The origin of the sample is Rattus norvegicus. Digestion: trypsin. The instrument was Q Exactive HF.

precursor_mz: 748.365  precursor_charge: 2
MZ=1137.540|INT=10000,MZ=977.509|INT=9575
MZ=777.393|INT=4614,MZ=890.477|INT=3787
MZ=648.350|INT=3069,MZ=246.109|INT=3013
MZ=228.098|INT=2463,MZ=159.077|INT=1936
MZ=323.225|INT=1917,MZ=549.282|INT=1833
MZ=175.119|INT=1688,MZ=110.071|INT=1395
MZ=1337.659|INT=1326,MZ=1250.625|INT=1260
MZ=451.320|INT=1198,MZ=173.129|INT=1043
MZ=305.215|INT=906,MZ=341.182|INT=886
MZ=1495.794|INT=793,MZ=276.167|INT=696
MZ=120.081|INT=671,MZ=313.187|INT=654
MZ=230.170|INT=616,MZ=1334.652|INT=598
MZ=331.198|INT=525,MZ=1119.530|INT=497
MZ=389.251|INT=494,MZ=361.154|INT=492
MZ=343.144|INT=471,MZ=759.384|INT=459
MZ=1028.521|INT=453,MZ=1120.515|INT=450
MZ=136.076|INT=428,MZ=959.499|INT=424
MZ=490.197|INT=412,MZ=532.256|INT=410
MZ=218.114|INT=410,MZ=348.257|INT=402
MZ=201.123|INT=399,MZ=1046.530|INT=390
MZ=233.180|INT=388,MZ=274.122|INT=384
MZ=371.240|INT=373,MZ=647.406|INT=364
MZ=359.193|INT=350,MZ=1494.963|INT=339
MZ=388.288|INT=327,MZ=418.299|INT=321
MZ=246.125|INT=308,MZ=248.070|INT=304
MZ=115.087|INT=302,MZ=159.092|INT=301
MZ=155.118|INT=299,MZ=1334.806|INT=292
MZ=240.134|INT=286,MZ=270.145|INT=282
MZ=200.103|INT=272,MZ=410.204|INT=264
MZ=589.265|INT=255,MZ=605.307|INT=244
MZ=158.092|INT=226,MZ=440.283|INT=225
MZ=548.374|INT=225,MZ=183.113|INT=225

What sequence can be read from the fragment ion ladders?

The neutral mass calculated from the precursor m/z 748.365 and charge 2+ is 1494.715 Da.

y series from the C-terminal end, starting value H2O + H+ (19.018):
y1 175.119: +156.101 = R
y2 276.167: +101.048 = T
y3 389.251: +113.084 = L/I
y4 549.282: +160.031 = C(+57.02)
y5 648.350: +99.068 = V
y6 777.393: +129.043 = E
y7 890.477: +113.084 = L/I
y8 977.509: +87.032 = S
y9 1137.540: +160.031 = C(+57.02)
y10 1250.625: +113.085 = L/I
y11 1337.659: +87.034 = S
Mass difference, last y ion to MH+: 158.06 = tentatively A + S, or G + T, order unknown

b-ion series, N-terminus onward, starting at 1.007 (a proton):
b2 159.077: +158.070 = tentatively A + S, or G + T, order unknown
b3 246.109: +87.032 = S
b4 359.193: +113.084 = L/I

Together the steps give [158.070]SLC(cam)SLEVC(cam)LTR, with each open stretch written as its mass. L is written for L/I.

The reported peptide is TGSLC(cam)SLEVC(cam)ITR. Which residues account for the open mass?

The gap of 158.070 is TG, calculated 158.069.
Total: 1494.717 Da calculated, 1494.715 Da from the precursor.

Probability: 0.99
Ion assignments: y1 = 175.12, y2 = 276.17, y3 = 389.25, y4 = 549.28, y5 = 648.35, y6 = 777.39, y7 = 890.48, y8 = 977.51, y9 = 1137.54, y10 = 1250.63, y11 = 1337.66, b2 = 159.08, b3 = 246.11, b4 = 359.19, y1-17 = 158.09, y3-18 = 371.24, y4-17 = 532.26, y6-18 = 759.38, y8-18 = 959.50, y9-18 = 1119.53, y9-17 = 1120.52, b3-18 = 228.10, b4-18 = 341.18, a3 = 218.11, a4 = 331.20, internal SL-28 = 173.13, internal SL-18 = 183.11, internal SL = 201.12, internal LC(cam)-28 = 246.13, internal C(cam)S = 248.07, internal LC(cam) = 274.12, internal SLC(cam)-18 = 343.14, internal SLC(cam) = 361.15, internal C(cam)SLE = 490.20